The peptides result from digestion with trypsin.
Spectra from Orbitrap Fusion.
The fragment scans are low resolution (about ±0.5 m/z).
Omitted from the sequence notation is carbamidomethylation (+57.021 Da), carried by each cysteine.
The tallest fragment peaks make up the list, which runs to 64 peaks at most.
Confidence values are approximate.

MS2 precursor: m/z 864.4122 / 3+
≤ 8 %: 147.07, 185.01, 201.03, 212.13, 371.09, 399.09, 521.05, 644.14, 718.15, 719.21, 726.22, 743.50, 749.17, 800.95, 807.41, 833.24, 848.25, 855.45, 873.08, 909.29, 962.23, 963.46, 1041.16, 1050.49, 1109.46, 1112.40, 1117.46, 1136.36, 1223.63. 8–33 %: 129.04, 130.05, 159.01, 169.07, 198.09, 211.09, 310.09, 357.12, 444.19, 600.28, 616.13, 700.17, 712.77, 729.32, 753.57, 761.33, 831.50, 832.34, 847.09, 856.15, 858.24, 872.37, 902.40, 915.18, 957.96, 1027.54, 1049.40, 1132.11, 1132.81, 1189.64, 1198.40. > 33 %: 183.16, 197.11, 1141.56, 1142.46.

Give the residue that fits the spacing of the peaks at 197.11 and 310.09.
The residue matching the gap of 112.98 is leucine or isoleucine (L/I), residue mass 113.08.

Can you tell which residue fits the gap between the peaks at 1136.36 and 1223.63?
Difference 87.27, in line with serine (S) (residue mass 87.03).

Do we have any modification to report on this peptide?
No reportable modification.

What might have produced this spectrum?
VPLPMSYHGGAGGGSSSSDFQQSPLK
Confidence: confident

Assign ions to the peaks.
y1: 147.07
y3: 357.12
y4: 444.19
y6: 700.17
y8: 962.23
y9: 1049.40
y10: 1136.36
y11: 1223.63
y14(2+): 712.77
y19(2+): 902.40
y21(2+): 1027.54
y23(2+): 1141.56
y23(3+): 761.33
y24(2+): 1198.40
y25(3+): 831.50
b2: 197.11
b3: 310.09
b19(2+): 873.08
y1-18: 129.04
b16-18(2+): 719.21
a2: 169.07
y9 iso1: 1050.49

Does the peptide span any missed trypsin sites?
Zero missed sites.